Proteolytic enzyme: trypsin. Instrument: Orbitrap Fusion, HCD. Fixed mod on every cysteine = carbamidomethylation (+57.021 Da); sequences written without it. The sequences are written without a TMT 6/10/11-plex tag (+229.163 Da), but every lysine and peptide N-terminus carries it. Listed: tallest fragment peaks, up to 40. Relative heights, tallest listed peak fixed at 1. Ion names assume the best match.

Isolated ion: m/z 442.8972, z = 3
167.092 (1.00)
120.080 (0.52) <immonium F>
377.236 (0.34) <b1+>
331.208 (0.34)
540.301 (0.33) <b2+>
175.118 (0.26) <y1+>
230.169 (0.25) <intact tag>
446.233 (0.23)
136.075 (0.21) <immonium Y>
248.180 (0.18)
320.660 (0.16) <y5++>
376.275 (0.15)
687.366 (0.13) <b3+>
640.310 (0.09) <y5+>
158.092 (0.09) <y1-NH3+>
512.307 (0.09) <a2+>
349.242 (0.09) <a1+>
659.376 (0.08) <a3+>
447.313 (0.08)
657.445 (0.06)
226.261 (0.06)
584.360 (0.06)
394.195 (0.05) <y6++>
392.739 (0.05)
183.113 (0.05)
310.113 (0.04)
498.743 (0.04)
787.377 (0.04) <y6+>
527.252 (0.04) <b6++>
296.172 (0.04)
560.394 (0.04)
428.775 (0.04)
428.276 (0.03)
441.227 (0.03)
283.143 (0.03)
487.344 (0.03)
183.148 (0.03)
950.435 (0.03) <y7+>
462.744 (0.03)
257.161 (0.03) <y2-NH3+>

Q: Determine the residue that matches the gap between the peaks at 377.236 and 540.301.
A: The peaks are 163.065 apart, matching tyrosine (Y) with residue mass 163.063.

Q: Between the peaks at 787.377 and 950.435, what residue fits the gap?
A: The step is 163.058; tyrosine (Y) has residue mass 163.063 and matches it.

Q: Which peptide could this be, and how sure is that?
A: FYFHDNVR [confident]